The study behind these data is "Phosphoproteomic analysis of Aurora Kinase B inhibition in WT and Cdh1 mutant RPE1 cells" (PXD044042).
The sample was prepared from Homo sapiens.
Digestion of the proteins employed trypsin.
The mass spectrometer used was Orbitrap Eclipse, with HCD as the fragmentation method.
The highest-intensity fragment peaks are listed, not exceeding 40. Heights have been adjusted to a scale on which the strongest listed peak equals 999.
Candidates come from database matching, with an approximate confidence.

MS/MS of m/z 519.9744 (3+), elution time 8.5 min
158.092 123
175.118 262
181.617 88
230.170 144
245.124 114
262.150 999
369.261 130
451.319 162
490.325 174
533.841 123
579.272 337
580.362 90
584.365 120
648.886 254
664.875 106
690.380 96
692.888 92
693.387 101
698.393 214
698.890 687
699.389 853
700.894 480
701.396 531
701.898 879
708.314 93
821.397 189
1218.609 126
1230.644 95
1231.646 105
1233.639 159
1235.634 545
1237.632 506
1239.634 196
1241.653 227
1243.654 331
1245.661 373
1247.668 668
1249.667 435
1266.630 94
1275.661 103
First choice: (+304.21)-K(+304.21)LESTESR
Confidence: high, 99%
Modifications: a TMTpro tag on the N-terminus and a TMTpro tag on K1
Molecular formula: C54[13C]14H118N14[15N]4O22
Theoretical neutral mass: 1556.9019 Da
Explained intensity: 26%
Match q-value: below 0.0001
Neutral mass: 1556.901 Da
Ion assignments:
158.092 123 y1-NH3
175.118 262 y1
181.617 88 n/a
230.170 144 n/a
245.124 114 y2-NH3
262.150 999 y2
369.261 130 b1^2+
451.319 162 n/a
490.325 174 b3^2+
533.841 123 b4^2+
579.272 337 y5
580.362 90 n/a
584.365 120 b5^2+
648.886 254 b6^2+
664.875 106 n/a
690.380 96 n/a
692.888 92 n/a
693.387 101 n/a
698.393 214 n/a
698.890 687 n/a
699.389 853 n/a
700.894 480 n/a
701.396 531 n/a
701.898 879 n/a
708.314 93 y6
821.397 189 y7
1218.609 126 n/a
1230.644 95 n/a
1231.646 105 n/a
1233.639 159 n/a
1235.634 545 n/a
1237.632 506 n/a
1239.634 196 n/a
1241.653 227 n/a
1243.654 331 n/a
1245.661 373 n/a
1247.668 668 n/a
1249.667 435 n/a
1266.630 94 n/a
1275.661 103 n/a